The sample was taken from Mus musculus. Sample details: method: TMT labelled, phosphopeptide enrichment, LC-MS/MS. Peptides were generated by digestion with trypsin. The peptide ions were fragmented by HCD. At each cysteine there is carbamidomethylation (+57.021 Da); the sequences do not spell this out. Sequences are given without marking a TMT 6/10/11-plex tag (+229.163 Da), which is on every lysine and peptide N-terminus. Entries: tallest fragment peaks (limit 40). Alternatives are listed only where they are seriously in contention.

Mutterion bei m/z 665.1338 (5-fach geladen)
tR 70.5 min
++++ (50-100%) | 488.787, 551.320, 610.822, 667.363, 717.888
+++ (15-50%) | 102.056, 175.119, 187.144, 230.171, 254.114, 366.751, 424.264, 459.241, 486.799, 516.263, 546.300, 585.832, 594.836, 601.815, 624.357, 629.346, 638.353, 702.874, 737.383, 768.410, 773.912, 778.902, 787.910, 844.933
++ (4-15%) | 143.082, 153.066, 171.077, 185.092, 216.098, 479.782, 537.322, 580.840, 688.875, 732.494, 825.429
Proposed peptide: NDGVKESSES[Phospho]TNTTIEDEDTKVR, 0.75; alternatively NDGVKESSEST[Phospho]NTTIEDEDTKVR, 0.10; alternatively NDGVKESS[Phospho]ESTNTTIEDEDTKVR, 0.05; alternatively NDGVKES[Phospho]SESTNTTIEDEDTKVR, 0.05
Too few site-determining ions to place the modification firmly.
Source protein: Calcium/calmodulin-dependent protein kinase type II subunit alpha (Camk2a, P11798); Residues: 324-346; Neutral mass: 3320.633 Da
Assignments, taking the likeliest candidate: 102.056 Imm-E, 175.119 y1, 216.098 int. TN, 230.171 cleaved tag, 366.751 y4++, 424.264 y5++, 459.241 b2, 479.782 y6-H2O++, 486.799 b5++, 488.787 y6++, 516.263 b3, 546.300 y7++, 551.320 b6++, 585.832 b7-H2O++, 594.836 b7++, 601.815 y8-H2O++, 610.822 y8++, 629.346 b8-H2O++, 638.353 b8++, 667.363 y9++, 702.874 b9++, 717.888 y10++, 732.494 y4, 737.383 b10-H3PO4++, 768.410 y11++, 787.910 b11-H3PO4++, 825.429 y12++, 844.933 b12-H3PO4++